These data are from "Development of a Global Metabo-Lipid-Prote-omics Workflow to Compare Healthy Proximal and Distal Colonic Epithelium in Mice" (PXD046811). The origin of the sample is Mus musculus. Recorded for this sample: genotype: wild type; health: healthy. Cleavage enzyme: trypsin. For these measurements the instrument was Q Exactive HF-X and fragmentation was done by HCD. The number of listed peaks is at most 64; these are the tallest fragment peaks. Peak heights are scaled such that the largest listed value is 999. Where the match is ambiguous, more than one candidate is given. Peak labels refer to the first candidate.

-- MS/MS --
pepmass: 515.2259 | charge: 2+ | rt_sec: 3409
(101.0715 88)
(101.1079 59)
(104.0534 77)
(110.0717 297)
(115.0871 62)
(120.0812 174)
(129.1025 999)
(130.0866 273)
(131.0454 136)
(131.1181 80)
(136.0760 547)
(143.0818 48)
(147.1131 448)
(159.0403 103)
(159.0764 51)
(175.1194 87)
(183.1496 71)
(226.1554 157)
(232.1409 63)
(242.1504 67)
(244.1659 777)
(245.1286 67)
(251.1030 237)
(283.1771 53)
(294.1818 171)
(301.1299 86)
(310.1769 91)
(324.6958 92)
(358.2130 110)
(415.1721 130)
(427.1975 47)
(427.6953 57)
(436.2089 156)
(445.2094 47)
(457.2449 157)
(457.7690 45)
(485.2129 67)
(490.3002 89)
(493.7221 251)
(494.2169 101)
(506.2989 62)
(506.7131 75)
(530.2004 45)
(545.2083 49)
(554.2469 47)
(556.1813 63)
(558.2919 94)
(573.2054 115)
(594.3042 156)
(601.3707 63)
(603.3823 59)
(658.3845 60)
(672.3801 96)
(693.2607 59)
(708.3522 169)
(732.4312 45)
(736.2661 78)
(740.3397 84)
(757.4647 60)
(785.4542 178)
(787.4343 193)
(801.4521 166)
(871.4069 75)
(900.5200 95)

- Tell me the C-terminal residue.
  K, lysine.

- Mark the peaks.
  129.1025 = y1-H2O, 136.0760 = imm Y, 147.1131 = y1, 110.0717 = imm H, 130.0866 = y1-NH3, 120.0812 = imm F, 294.1818 = y2, 708.3522 = y5, 457.2449 = y3, 594.3042 = y4, 436.2089 = y6²⁺, 131.0454 = a1, 415.1721 = YNH internal, 573.2054 = b4, 159.0403 = b1, 736.2661 = b5, 506.7131 = p-NH3²⁺, 871.4069 = y6, 556.1813 = b4-NH3, 101.1079 = imm K, 427.6953 = y6-NH3²⁺, 545.2083 = a4

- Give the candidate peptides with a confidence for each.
  (carb)-DYNHYFK (prob. 0.85)

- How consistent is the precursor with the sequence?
  The calculated value is m/z 515.2249, and the resulting error is +2.0 ppm.

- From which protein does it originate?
  Keratin, type I cytoskeletal 19 (Krt19, P19001), residues 129 to 135.